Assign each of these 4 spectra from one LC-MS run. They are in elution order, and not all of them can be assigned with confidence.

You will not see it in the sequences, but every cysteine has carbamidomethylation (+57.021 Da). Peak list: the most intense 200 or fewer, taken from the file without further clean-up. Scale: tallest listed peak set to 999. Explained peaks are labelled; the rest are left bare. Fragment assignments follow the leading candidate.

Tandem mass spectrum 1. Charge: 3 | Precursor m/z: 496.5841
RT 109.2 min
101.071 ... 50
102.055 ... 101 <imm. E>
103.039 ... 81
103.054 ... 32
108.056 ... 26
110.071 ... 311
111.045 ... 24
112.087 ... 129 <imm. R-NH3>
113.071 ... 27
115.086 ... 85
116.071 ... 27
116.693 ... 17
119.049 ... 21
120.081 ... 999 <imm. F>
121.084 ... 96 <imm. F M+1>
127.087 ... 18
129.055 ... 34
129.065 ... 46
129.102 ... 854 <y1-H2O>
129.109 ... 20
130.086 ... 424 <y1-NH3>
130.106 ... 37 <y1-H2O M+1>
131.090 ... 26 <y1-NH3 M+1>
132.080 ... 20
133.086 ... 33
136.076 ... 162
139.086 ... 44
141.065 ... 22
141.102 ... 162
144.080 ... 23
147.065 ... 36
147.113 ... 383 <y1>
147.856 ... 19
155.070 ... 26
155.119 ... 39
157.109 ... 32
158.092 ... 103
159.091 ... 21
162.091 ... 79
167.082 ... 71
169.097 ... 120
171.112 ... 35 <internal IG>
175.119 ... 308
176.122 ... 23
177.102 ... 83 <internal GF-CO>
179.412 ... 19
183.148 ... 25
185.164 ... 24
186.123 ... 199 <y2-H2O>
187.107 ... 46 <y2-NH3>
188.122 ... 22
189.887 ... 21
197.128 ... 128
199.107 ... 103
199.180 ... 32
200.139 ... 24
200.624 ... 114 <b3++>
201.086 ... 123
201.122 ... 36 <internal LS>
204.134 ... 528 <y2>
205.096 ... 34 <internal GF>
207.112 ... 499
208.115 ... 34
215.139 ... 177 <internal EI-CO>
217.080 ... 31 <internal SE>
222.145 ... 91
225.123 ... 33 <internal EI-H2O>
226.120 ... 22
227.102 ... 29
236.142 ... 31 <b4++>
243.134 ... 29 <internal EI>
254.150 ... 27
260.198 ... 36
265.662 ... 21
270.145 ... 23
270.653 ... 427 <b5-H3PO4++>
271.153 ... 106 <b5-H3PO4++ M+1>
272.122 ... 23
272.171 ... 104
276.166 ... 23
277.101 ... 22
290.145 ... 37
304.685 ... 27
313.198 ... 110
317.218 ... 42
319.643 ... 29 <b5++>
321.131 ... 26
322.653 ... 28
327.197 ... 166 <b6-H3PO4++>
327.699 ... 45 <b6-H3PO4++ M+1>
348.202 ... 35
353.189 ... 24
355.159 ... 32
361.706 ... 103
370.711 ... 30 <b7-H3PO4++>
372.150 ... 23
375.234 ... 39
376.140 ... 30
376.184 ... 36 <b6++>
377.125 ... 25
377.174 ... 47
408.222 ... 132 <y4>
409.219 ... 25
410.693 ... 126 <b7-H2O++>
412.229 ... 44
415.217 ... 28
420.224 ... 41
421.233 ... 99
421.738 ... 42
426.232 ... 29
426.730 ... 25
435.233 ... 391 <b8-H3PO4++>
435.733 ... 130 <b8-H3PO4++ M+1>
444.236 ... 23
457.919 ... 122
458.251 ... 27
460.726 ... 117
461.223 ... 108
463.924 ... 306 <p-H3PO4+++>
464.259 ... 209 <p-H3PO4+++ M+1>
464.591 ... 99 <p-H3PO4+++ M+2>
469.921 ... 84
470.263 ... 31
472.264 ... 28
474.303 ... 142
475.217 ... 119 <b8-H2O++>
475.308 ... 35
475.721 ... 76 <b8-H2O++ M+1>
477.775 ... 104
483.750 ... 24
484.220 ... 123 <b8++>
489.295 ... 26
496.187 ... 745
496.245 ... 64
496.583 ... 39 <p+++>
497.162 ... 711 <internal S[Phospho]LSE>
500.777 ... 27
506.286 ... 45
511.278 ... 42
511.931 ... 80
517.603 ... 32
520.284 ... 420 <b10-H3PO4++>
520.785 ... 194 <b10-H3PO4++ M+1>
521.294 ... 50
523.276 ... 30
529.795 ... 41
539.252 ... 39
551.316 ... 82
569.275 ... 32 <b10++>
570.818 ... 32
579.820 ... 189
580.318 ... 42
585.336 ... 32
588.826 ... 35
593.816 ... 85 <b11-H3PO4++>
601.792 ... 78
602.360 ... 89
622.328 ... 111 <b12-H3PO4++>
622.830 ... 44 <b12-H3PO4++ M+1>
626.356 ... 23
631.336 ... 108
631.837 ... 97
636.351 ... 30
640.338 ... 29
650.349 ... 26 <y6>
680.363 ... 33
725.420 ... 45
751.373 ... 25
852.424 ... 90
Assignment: SRRAS[Phospho]LSEIGFGK (probable); alternatively S[Phospho]RRASLSEIGFGK (unlikely)
Chemical formula: C60H103N20O22P; Monoisotopic mass: 1486.7293 Da; Mass error: +0.8 ppm; Backbone bonds with an ion: 10 of 12; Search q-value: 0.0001; Species: Homo sapiens; Precursor neutral mass: 1486.730 Da

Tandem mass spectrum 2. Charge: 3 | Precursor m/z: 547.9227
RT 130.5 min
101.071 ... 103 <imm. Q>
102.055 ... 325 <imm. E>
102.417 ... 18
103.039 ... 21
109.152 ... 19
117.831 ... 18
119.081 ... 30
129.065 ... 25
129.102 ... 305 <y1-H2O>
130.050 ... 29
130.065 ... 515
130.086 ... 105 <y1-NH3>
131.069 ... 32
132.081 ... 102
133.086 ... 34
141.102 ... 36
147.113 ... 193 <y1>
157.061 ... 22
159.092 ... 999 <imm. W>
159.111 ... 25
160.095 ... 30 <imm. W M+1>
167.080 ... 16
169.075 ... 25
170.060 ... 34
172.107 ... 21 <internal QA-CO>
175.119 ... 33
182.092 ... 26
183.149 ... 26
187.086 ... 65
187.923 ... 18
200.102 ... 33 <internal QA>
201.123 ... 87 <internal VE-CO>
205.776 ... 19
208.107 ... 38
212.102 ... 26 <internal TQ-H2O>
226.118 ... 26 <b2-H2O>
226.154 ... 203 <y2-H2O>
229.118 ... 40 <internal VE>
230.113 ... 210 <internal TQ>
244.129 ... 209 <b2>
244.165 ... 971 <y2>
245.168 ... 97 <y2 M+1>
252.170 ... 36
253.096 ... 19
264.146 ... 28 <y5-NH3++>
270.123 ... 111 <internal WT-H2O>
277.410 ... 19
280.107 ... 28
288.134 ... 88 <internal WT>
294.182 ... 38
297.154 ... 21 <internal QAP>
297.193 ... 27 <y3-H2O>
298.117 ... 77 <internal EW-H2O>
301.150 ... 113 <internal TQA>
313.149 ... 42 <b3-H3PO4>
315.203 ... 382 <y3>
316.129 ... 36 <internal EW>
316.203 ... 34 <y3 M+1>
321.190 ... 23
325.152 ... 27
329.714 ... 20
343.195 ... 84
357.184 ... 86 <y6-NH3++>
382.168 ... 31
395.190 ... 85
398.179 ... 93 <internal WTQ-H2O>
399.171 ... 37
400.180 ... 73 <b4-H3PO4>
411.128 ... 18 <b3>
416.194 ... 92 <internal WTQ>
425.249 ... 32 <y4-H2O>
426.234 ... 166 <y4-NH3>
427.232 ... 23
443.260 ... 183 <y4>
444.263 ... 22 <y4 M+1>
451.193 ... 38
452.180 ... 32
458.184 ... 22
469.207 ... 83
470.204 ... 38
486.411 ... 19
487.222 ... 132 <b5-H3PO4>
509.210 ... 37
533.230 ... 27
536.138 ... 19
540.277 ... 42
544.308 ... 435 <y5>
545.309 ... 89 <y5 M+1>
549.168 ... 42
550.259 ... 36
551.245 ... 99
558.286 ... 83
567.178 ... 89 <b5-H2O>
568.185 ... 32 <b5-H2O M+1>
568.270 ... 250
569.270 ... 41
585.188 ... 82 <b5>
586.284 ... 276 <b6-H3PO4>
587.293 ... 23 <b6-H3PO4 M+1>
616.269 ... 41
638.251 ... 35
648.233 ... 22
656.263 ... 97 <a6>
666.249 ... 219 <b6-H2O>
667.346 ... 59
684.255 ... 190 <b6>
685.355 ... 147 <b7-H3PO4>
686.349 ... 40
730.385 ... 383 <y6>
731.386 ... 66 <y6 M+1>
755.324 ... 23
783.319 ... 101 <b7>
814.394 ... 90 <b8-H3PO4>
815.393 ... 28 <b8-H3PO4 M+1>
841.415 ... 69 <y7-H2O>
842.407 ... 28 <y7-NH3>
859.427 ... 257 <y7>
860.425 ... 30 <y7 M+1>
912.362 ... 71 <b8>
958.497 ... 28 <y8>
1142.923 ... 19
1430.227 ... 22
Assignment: KDS[Phospho]SSVVEWTQAPK (likely); alternatively KDSS[Phospho]SVVEWTQAPK (unlikely)
Species: Homo sapiens; Precursor neutral mass: 1640.746 Da

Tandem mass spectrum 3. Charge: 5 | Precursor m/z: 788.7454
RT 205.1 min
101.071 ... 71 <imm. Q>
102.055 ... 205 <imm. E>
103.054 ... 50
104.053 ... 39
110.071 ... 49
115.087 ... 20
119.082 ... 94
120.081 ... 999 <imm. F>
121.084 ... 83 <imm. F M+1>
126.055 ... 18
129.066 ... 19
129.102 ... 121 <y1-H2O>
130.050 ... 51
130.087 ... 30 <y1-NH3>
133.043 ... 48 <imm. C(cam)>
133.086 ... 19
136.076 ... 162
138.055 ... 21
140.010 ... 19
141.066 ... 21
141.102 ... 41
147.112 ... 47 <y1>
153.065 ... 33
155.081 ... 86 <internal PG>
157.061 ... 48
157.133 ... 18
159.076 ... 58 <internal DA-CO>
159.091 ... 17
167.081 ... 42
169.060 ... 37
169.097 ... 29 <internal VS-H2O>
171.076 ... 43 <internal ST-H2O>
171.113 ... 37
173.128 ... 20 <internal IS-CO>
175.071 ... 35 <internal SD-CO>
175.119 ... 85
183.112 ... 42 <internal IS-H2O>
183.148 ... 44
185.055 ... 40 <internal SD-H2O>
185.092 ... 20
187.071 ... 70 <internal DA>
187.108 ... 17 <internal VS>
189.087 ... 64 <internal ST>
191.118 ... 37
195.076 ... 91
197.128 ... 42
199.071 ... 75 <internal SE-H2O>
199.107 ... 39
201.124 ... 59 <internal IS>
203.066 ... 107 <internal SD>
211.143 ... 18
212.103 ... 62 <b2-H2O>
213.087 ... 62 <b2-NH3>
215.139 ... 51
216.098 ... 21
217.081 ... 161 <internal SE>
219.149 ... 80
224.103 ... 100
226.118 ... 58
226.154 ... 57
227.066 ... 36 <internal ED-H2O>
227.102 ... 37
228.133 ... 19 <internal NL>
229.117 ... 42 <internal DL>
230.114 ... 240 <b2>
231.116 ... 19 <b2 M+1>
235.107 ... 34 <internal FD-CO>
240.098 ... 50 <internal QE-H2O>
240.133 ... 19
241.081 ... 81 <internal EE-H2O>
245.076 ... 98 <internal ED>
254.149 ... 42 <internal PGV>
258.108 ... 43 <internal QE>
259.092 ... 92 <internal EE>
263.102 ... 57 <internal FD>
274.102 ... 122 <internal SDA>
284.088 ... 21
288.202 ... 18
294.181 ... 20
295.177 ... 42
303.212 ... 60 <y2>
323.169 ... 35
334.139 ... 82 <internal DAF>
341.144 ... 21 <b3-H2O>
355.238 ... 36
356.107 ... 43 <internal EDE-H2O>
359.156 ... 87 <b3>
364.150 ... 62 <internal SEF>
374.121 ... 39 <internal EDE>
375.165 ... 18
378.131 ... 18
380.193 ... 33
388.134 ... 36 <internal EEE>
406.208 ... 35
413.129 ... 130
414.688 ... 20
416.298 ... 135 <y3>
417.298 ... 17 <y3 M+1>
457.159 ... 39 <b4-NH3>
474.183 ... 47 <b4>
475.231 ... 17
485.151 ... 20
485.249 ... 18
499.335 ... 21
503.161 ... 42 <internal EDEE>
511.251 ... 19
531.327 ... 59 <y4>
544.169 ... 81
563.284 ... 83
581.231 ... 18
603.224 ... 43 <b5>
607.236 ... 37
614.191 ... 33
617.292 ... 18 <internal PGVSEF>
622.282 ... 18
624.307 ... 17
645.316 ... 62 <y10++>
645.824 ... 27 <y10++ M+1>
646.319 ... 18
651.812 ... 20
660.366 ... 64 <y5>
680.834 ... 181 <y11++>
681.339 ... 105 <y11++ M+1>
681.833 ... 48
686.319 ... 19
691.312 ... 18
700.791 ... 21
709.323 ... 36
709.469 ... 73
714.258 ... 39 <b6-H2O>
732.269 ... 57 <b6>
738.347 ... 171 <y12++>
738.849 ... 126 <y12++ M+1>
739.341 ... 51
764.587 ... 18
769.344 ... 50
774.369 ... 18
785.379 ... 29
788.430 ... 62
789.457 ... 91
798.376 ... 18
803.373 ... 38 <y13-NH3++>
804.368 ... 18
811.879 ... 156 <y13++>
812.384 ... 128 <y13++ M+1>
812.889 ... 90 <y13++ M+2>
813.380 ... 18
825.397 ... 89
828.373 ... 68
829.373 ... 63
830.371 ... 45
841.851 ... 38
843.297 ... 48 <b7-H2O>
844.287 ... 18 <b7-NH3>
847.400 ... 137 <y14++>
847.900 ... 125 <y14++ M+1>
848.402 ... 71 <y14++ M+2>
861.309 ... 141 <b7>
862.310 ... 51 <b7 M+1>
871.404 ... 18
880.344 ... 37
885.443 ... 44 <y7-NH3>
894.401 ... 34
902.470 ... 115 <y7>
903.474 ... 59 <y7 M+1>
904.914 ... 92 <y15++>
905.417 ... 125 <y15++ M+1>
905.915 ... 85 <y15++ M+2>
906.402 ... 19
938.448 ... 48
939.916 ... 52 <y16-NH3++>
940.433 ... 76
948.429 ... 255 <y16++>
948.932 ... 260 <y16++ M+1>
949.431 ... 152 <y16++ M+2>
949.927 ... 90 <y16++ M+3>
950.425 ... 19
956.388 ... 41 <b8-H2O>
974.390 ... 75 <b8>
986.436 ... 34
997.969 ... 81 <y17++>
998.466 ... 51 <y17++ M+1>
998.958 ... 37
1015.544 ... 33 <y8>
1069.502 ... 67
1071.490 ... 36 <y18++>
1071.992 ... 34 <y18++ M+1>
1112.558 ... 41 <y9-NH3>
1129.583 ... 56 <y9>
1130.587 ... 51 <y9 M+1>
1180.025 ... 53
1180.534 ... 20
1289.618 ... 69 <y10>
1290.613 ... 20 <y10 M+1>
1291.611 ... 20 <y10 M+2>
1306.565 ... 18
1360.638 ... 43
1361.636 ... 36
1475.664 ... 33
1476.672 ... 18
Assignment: TQEDEEEISTS[Phospho]PGVSEFVSDAFDACNLNQEDLRK (likely); alternatively TQEDEEEISTSPGVS[Phospho]EFVSDAFDACNLNQEDLRK (unlikely); alternatively TQEDEEEIST[Phospho]SPGVSEFVSDAFDACNLNQEDLRK (unlikely); alternatively TQEDEEEIS[Phospho]TSPGVSEFVSDAFDACNLNQEDLRK (unlikely)
Species: Homo sapiens; Precursor neutral mass: 3938.691 Da

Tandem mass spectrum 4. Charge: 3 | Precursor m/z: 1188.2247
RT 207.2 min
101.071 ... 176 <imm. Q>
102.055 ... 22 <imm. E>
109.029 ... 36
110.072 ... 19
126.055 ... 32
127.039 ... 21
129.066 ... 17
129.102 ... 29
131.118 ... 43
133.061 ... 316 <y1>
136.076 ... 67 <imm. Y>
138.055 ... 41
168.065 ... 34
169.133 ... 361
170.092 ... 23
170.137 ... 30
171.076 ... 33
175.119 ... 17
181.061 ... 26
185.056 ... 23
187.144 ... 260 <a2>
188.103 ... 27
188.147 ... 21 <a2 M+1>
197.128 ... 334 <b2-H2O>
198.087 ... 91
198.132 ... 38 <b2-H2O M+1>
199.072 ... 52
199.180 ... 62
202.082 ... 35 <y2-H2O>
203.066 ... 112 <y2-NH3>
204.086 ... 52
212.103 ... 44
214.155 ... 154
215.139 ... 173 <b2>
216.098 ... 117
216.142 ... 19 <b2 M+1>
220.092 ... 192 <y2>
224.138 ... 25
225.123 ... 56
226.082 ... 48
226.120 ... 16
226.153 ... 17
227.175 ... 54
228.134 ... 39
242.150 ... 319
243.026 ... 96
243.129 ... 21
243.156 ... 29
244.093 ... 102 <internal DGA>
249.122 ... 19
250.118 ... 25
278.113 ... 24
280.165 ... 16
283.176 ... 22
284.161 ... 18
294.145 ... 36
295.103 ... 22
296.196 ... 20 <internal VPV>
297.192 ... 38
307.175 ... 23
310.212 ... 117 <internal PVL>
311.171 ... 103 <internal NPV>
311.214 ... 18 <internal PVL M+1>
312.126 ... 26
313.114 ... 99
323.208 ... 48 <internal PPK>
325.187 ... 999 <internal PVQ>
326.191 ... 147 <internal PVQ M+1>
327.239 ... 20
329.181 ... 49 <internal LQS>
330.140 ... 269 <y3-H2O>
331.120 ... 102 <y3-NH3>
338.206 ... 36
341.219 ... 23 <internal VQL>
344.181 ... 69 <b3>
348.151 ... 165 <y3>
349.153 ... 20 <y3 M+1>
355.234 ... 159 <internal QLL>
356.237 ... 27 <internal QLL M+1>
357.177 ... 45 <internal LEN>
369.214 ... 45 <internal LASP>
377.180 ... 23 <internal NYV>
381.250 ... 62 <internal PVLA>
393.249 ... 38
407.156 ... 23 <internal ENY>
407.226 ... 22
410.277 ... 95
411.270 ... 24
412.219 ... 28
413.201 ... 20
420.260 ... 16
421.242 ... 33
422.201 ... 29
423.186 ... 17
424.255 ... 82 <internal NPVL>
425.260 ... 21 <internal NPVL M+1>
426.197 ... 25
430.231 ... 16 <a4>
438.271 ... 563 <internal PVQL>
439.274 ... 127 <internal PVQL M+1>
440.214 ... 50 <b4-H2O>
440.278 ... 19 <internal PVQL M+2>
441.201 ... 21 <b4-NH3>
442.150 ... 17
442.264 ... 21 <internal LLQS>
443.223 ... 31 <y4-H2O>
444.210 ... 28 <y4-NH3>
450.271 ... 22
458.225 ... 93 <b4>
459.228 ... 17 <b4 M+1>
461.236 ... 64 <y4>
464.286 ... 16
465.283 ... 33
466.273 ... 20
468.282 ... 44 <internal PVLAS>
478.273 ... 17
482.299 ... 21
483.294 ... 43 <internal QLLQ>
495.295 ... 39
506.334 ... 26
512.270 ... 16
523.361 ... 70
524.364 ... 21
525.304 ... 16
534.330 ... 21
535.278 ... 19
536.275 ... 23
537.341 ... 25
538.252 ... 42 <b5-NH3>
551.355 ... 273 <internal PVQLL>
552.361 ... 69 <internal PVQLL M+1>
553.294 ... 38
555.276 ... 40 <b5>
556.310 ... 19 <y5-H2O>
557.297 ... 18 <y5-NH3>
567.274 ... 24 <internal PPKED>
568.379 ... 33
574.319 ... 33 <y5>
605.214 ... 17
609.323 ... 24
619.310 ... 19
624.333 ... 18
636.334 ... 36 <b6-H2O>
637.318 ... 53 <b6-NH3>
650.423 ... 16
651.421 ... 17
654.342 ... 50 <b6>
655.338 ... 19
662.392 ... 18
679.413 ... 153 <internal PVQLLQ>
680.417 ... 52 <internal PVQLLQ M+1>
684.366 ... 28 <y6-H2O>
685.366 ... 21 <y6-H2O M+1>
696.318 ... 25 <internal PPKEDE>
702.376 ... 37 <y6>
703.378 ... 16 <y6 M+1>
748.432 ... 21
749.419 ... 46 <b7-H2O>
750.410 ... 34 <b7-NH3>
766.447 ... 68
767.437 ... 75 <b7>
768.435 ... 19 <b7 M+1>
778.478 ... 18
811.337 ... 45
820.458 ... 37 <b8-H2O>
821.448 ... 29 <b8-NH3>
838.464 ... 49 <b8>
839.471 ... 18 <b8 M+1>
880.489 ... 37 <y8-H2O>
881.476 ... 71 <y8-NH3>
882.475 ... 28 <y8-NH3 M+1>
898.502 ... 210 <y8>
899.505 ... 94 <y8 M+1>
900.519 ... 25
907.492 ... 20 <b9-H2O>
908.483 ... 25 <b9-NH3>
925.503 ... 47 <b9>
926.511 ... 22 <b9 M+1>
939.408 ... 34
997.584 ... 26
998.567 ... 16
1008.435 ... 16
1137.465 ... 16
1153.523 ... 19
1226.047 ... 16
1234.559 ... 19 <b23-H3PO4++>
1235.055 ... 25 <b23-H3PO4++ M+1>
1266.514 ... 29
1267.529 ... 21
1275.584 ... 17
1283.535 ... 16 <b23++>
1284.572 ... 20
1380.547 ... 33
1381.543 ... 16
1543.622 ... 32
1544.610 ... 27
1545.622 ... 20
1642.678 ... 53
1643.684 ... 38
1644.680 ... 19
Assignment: TLENPVLASPPKEDEDGAS[Phospho]EENYVPVQLLQSN (probable); alternatively TLENPVLAS[Phospho]PPKEDEDGASEENYVPVQLLQSN (unlikely); alternatively TLENPVLASPPKEDEDGASEENY[Phospho]VPVQLLQSN (unlikely)
Chemical formula: C150H237N38O60P; Monoisotopic mass: 3561.6400 Da; Mass error: +3.4 ppm; Backbone bonds with an ion: 16 of 31; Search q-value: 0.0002; Species: Homo sapiens; Precursor neutral mass: 3561.652 Da

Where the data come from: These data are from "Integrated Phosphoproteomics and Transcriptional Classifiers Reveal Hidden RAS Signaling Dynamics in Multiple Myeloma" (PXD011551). Sample species: Homo sapiens. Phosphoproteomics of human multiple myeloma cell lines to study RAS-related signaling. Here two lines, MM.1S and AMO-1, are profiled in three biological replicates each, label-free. Conditions of this sample: health: multiple myeloma; strain: AMO-1; extract: phosphopeptide enrichment (Fe3+-IMAC). Enzymatic digestion was performed using trypsin. Instrument = Q Exactive Plus; fragmentation = HCD.